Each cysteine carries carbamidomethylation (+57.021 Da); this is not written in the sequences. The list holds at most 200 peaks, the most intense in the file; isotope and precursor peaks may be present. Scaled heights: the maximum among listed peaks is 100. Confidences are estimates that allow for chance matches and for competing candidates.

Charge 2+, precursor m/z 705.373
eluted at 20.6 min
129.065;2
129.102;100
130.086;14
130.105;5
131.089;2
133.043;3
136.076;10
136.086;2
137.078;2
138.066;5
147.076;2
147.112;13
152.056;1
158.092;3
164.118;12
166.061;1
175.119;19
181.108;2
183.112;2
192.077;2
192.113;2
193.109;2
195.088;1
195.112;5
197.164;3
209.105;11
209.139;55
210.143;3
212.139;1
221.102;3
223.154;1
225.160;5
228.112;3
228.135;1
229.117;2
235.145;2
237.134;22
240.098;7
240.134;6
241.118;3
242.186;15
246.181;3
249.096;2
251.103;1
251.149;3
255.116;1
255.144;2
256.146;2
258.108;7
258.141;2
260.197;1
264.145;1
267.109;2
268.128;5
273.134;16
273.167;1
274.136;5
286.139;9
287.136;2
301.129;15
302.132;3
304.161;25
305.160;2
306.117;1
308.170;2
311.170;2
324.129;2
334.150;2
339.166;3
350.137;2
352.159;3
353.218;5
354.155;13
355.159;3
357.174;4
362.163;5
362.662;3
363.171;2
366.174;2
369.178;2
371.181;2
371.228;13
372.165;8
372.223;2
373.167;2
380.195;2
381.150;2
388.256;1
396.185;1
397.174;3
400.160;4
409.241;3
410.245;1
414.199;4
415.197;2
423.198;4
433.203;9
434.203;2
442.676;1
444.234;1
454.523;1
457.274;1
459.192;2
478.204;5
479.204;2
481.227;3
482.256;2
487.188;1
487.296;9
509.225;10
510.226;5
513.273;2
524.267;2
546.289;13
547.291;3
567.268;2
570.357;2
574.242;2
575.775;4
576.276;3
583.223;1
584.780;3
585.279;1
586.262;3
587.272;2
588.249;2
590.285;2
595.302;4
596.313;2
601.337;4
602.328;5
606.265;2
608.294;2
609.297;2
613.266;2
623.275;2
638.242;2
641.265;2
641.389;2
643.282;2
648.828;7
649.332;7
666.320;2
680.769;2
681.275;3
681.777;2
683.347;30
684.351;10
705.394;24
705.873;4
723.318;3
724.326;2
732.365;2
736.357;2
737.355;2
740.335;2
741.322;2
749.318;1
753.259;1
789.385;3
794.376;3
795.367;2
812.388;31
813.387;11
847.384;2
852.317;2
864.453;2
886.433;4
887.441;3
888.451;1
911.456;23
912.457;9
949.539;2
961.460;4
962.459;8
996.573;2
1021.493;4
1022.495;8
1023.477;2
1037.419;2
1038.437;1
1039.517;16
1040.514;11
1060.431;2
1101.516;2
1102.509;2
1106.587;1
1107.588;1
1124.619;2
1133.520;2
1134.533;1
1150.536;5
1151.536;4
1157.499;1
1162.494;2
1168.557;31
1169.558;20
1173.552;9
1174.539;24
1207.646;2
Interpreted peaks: 175.119 y1 +R, 304.161 y2 +E, 433.203 y3 +E, 546.289 y4 +L, 683.347 y5 +H, 812.388 y6 +E, 911.456 y7 +V, 1039.517 y8 +Q, 1168.557 y9 +E, 584.780 y9++, 648.828 y10++ +K, 242.186 b2 +LK, 371.228 b3 +E, 864.453 b7, 1106.587 b9 +LE, 158.092 y1-NH3, 287.136 y2-NH3, 415.197 y3-H2O, 666.320 y5-NH3, 794.376 y6-H2O, 795.367 y6-NH3, 1022.495 y8-NH3, 575.775 y9-H2O++, 225.160 b2-NH3, 353.218 b3-H2O, 482.256 b4-NH3, 339.166 internal EQV-H2O, 357.174 internal EQV, 366.174 internal VEH, 380.195 internal EHL, 434.203 y3 13C, 547.291 y4 13C, 576.276 y9-H2O++ 13C, 585.279 y9++ 13C, 649.332 y10++ 13C, 684.351 y5 13C, 813.387 y6 13C, 912.457 y7 13C, 1040.514 y8 13C, 1107.588 b9 13C, 1169.558 y9 13C
Candidates, best first:
1. LKEQVEHLEER	99%
Molecular formula: C60H100N18O21; Calculated mass: 1408.7310 Da; Cleavages seen: 10 of 10; Protein match: Co-chaperone protein HscB (hscB, B4EZU5); Protein positions: 158-168; Neutral mass: 1408.731 Da; Residues whose order the peaks leave open: none

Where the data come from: Species in the dataset: Candida albicans and Proteus mirabilis HI4320. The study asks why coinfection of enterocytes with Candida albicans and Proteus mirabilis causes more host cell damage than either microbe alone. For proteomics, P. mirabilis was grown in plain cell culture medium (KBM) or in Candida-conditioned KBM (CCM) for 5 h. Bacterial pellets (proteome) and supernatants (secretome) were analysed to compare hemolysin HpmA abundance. Experimental condition: strain: HI4320; medium: KBM cell culture medium; treatment: none (unconditioned medium); time: 5 h. The peptides come from proteins digested with trypsin. Instrument | Q Exactive HF.